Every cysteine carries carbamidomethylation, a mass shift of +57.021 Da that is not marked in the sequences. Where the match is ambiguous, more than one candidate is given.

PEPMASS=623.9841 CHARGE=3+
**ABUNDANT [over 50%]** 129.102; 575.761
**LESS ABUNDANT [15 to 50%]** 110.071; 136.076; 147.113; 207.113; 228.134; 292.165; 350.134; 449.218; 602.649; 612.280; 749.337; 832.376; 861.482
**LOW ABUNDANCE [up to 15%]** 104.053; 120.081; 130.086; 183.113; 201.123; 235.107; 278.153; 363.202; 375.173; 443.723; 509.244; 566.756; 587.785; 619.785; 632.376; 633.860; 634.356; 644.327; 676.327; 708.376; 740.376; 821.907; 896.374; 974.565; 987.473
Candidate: AGVYKLTGAIM[+15.9949]HYGNMK
Confidence: near certain, 99%
PTMs: oxidation on M11
Matched intensity: 66%
Bond coverage: 11 of 16
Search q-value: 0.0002
Organism: Homo sapiens
Fragment matches: 104.053 [imm. M]; 110.071 [imm. H]; 129.102 [y(1)-H2O]; 130.086 [y(1)-NH3]; 136.076 [imm. Y]; 147.113 [y(1)]; 228.134 [b(3)]; 278.153 [y(2)]; 292.165 [internal YK]; 375.173 [y(6)++]; 449.218 [y(4)]; 587.785 [y(11)-CH4SO++]; 602.649 [precursor-CH4SO+++]; 612.280 [y(5)]; 619.785 [y(11)++]; 632.376 [b(6)]; 644.327 [y(12)-CH4SO++]; 676.327 [y(12)++]; 708.376 [y(13)-CH4SO++]; 740.376 [y(13)++]; 749.337 [y(6)]; 821.907 [y(14)++]; 832.376 [y(7)-CH4SO]; 861.482 [b(9)]; 896.374 [y(7)]; 974.565 [b(10)]

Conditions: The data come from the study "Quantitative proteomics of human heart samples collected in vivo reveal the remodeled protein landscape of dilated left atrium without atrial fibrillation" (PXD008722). This sample is of Homo sapiens origin. Sample conditions: material: right atrium biopsy; clinical group: mitral valve regurgitation; fraction: 6. Proteolysis was carried out with trypsin. Recorded with HCD fragmentation (instrument: Q Exactive).